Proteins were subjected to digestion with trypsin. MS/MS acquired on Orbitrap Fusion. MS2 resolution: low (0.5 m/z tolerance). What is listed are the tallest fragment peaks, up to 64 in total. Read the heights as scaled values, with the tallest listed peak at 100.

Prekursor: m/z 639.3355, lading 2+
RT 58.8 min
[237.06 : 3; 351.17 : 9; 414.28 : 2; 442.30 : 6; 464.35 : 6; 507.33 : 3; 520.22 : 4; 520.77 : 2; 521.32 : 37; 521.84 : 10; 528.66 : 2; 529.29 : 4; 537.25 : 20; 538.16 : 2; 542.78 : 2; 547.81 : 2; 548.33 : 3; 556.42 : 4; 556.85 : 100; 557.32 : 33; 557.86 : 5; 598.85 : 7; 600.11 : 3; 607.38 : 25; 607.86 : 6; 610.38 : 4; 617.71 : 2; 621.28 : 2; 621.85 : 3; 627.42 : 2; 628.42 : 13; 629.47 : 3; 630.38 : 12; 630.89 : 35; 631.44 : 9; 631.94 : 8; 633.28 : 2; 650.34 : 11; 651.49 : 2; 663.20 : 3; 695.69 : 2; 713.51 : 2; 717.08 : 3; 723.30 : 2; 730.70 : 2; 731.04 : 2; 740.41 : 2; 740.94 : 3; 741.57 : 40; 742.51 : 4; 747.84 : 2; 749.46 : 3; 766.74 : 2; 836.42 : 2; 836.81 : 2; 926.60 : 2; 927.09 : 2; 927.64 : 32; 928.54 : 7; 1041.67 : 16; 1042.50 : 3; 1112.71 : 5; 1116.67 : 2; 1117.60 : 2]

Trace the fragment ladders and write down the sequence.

The neutral mass is 1276.656 Da for the 2+ precursor at m/z 639.3355.

Reading from the C-terminal end, the y series starts at water plus a proton (19.018):
y2 237.06: +218.04 = a gap that fits A + F, or A + M(+15.99), or M + S (order open)
y3 351.17: +114.11 = N
y4 537.25: +186.08 = W
y5 650.34: +113.09 = L/I
y6 749.46: +99.12 = V
y7 836.42: +86.96 = S
Between the last y ion and the whole peptide (MH+): 441.24 = H with the terminal +304.21

With a proton (1.007) as the starting point, the b ladder from the N-terminus reads:
b1 442.30: +441.29 = H with the terminal +304.21
b2 529.29: +86.99 = S
b3 628.42: +99.13 = V
b4 741.57: +113.15 = L/I
b5 927.64: +186.07 = W
b6 1041.67: +114.03 = N
b7 1112.71: +71.04 = A
Remaining mass between the last b ion and MH+ - H2O: 146.94 = possibly F, or M(+15.99)

These singly charged ions give only part of the sequence: (+304.21)-HSVLWNA<gap 146.94>. L stands for leucine or isoleucine, which have the same mass.

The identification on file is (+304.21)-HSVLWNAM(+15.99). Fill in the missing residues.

The gap of 146.94 is M(+15.99), calculated 147.035.
Its calculated mass is 1276.656 Da, and the precursor gives 1276.656.

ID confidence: 99%
Annotated peaks: y2 (237.06) | y3 (351.17) | a1 (414.28) | b1 (442.30) | y4-NH3 (520.22) | b6++ (521.32) | b2 (529.29) | y4 (537.25) | y4 isotope (538.16) | b7++ (556.85) | b3-H2O (610.38) | b3 (628.42) | b3 isotope (629.47) | p-H2O++ (630.38) | y5 (650.34) | y5 isotope (651.49) | a4 (713.51) | b4 (741.57) | b4 isotope (742.51) | y6 (749.46) | y7 (836.42) | b5 (927.64) | b5 isotope (928.54) | b6 (1041.67) | b6 isotope (1042.50) | b7 (1112.71)